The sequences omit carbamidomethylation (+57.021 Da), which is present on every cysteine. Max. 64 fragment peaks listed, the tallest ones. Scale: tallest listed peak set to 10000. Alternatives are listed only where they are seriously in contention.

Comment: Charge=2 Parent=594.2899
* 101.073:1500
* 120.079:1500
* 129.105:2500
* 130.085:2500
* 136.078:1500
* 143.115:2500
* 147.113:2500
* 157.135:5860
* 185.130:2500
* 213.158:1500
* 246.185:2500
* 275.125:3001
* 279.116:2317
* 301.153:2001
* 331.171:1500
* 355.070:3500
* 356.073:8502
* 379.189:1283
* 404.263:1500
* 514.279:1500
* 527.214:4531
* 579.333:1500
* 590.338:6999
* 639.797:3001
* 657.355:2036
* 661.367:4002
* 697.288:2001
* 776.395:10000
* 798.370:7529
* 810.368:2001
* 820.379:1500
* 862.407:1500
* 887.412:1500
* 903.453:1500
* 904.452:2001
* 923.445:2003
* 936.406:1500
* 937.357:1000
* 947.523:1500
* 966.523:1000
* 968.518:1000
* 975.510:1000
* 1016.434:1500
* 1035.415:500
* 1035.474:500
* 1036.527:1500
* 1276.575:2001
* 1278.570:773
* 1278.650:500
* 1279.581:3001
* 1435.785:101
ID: (pyro)-QTAQDAWGTVK (99%)
Mods: cyclisation to pyroglutamate on the N-terminus; Molecular formula: C52H78N14O18; Mass error: +2.9 ppm; Explained intensity: 31%; Bonds covered: 6 of 10; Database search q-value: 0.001; Protein: Late embryogenesis abundant protein (CEY00_Acc32007, A0A2R6P6Y4); Taxon: Actinidia chinensis; Neutral mass: 1186.565 Da
Fragment assignments: 147.113 y1 | 246.185 y2 | 590.338 y5 | 661.367 y6 | 776.395 y7 | 904.452 y8 | 527.214 b5 | 130.085 y1-NH3 | 887.412 y8-NH3 | 301.153 int TAQ

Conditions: Organism of origin: Actinidia chinensis. Conditions of this sample: material: extracellular vesicles from pollen; treatment: germinated pollen; medium: germination medium (10% sucrose, boric acid, calcium nitrate). Digestion was done with trypsin. The mass spectrometer was TripleTOF 6600.